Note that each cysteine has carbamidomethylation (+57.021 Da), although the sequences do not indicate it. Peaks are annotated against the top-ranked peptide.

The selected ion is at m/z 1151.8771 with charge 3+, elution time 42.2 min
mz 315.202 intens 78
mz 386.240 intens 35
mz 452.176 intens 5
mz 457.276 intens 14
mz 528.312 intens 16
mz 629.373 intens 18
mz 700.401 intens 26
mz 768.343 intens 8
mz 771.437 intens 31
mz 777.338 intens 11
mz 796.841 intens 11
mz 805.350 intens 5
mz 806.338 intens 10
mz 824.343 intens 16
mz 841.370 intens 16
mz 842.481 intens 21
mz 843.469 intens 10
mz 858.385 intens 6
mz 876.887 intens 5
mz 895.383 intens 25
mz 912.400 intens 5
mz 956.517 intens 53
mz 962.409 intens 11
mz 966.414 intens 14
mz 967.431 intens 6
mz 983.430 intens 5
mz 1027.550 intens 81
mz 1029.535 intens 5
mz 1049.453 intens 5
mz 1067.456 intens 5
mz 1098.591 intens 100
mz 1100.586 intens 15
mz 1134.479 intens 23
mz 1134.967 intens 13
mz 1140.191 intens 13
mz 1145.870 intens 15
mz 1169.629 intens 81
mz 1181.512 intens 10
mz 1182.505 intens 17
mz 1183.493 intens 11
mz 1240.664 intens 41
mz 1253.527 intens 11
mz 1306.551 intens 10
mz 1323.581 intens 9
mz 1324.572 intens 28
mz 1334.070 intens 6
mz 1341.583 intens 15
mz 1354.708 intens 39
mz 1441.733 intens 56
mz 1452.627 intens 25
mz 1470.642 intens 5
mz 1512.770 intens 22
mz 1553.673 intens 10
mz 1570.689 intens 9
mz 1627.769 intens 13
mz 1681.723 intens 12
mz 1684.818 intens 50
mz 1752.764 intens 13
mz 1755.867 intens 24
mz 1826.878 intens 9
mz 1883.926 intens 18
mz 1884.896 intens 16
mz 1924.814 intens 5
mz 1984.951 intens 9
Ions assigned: [(315.202, "y3"), (386.240, "y4"), (457.276, "y5"), (528.312, "y6"), (629.373, "y7"), (700.401, "y8"), (771.437, "y9"), (842.481, "y10"), (956.517, "y11"), (1027.550, "y12"), (1098.591, "y13"), (1169.629, "y14"), (1240.664, "y15"), (1354.708, "y16"), (1441.733, "y17"), (1512.770, "y18"), (1684.818, "y20"), (1755.867, "y21"), (1826.878, "y22"), (1883.926, "y23"), (1984.951, "y24"), (841.370, "b8"), (912.400, "b9"), (983.430, "b10"), (1341.583, "b14"), (1570.689, "b16"), (1306.551, "b29 2+"), (452.176, "b4-H2O"), (824.343, "b8-NH3"), (895.383, "b9-NH3"), (966.414, "b10-NH3"), (1067.456, "b11-NH3"), (1181.512, "b12-H2O"), (1182.505, "b12-NH3"), (1253.527, "b13-NH3"), (1323.581, "b14-H2O"), (1324.572, "b14-NH3"), (1452.627, "b15-NH3"), (1553.673, "b16-NH3"), (777.338, "b16-NH3 2+"), (805.350, "b17-H2O 2+"), (1681.723, "b18-NH3"), (1752.764, "b19-NH3"), (876.887, "b19-NH3 2+"), (1924.814, "b21-NH3"), (962.409, "b21-H2O 2+"), (1134.479, "b25-NH3 2+"), (1145.870, "p-H2O 3+")]
Top candidate: QPEDGDKAAATDAAQTGAAGDASNAAAANAAATAAAPAK
Certainty: secure, 99%
Modified residues: none; Chemical formula: C139H225N45O58; Calculated monoisotopic mass: 3452.6040 Da; Error: +1.6 ppm; Explained intensity: 88%; Bonds covered: 25 of 38; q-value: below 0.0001; Observed mass: 3452.609 Da; Order not shown by the fragments: Q1-A8, T11-A14, G20-D21, P37-K39

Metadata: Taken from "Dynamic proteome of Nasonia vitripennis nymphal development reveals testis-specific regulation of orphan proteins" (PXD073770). Species sampled: Nasonia vitripennis. The protein sample was treated with trypsin for digestion. Spectra were acquired on Q Exactive HF.